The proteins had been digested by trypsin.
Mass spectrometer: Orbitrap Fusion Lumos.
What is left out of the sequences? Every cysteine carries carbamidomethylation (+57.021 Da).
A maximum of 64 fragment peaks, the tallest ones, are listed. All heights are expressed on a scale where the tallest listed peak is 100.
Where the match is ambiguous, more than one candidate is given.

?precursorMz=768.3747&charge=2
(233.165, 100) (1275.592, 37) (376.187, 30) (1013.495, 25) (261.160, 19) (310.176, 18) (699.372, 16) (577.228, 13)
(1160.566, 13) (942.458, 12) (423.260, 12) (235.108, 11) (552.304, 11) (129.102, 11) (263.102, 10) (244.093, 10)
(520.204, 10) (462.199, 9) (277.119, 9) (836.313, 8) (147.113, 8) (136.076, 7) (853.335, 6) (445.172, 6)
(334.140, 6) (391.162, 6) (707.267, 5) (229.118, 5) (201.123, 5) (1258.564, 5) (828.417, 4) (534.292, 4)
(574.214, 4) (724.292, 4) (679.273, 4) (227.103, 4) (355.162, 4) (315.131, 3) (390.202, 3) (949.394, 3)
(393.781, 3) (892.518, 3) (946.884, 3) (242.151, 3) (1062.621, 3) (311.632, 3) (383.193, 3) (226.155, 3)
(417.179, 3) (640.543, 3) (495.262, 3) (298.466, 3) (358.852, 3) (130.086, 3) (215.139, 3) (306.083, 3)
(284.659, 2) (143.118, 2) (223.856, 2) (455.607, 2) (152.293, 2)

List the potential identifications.
FIDFANEFEIYK (confident, 99%)

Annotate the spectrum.
147.113 y1; 310.176 y2; 423.260 y3; 552.304 y4; 699.372 y5; 828.417 y6; 942.458 y7; 1013.495 y8; 1160.566 y9; 1275.592 y10; 261.160 b2; 376.187 b3; 129.102 y1-H2O; 130.086 y1-NH3; 534.292 y4-H2O; 1258.564 y10-NH3; 233.165 a2; 201.123 int(ID-CO); 229.118 int(ID); 235.108 int(DF-CO); 244.093 int(NE); 263.102 int(DF); 277.119 int(EF); 315.131 int(ANE); 334.140 int(DFA); 390.202 int(FEI); 391.162 int(NEF); 462.199 int(FANE); 520.204 int(NEFE); 136.076 Imm-Y